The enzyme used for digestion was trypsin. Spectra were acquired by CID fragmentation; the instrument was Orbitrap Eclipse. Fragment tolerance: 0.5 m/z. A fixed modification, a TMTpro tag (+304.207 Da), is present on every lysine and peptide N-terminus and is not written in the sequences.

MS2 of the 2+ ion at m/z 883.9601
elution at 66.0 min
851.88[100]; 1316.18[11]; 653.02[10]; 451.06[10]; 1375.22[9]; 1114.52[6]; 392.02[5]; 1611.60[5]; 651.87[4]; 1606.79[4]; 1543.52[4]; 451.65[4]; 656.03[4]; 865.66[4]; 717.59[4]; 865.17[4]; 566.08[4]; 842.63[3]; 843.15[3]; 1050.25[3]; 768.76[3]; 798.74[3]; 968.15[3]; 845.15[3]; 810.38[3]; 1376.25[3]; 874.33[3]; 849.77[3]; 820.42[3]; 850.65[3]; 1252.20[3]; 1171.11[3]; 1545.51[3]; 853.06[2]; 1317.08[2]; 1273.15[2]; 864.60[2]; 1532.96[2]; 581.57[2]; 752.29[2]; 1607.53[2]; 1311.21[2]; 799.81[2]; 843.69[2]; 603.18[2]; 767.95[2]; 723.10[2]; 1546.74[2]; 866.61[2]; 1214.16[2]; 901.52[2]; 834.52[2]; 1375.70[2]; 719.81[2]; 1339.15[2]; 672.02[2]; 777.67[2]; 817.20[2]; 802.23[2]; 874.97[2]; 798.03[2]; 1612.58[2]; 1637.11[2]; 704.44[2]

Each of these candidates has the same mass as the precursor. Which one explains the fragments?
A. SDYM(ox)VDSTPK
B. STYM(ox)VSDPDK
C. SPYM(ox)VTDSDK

Answer: C
Matching b and y ions: 6 for A, 7 for B and 11 for C.

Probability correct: 0.98
Interpreted peaks: 392.02 b1, 451.06 y1, 566.08 y2, 653.02 y3, 968.15 y6, 1316.18 b9, 1317.08 b9+i, 1375.22 y9